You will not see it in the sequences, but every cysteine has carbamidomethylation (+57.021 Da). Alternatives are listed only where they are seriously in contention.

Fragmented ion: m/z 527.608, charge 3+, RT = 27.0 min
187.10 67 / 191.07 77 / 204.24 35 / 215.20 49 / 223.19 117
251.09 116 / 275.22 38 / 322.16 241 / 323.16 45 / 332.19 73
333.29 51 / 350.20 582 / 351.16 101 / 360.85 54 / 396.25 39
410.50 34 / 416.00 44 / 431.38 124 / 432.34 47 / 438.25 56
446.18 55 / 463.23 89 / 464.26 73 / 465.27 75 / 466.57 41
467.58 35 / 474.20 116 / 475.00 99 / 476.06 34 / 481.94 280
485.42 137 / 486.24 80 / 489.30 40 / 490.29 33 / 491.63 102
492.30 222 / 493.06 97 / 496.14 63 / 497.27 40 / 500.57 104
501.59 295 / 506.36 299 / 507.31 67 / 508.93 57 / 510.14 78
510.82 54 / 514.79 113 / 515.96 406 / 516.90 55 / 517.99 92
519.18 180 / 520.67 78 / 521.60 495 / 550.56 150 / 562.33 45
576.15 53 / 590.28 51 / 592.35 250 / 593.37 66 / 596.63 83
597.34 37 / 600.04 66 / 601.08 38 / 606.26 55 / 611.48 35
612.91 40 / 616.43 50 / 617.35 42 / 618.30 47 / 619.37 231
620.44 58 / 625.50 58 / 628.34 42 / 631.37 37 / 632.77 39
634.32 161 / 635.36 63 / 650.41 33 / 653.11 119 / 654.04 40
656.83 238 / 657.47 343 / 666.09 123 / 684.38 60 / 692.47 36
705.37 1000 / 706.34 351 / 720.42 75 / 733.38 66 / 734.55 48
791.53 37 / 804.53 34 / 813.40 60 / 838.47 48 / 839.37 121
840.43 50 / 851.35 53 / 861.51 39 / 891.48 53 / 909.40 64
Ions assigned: a2 223.19; b2 251.09; y2 275.22; y3 332.19; y4 or b9++ 431.38; y10++ 474.20; b10++ 481.94; precursor-H2O+++ 521.60; y5 562.33; y6 619.37; y6 isotope 620.44; b6 634.32; b6 isotope 635.36; y14++ 666.09; a7 705.37; y7 720.42; b7 733.38; y8 791.53; b9 861.51
Peptide: SYNVAVVGATGMVGQK
ID confidence: secure
Modified residues: none
Calculated mass: 1579.8028 Da
Bonds covered: 9 of 15
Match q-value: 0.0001
Protein match: Aspartate-semialdehyde dehydrogenase (asd, A0ABT5UM82)
Protein positions: 3-18
Organism: Eubacterium limosum
Measured neutral mass: 1579.802 Da
Order taken from the database: S1-Y2, N3-V6, M12-V13, Q15-K16

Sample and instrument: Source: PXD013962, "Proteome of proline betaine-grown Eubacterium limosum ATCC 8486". This sample is of Eubacterium limosum origin. Conditions of this sample: strain: ATCC 8486; material: cells; medium: defined medium with 50 mM proline betaine; treatment: growth substrate proline betaine. Cleavage enzyme: trypsin. Data acquired on Orbitrap Fusion. MS2 resolution: low (0.5 m/z tolerance).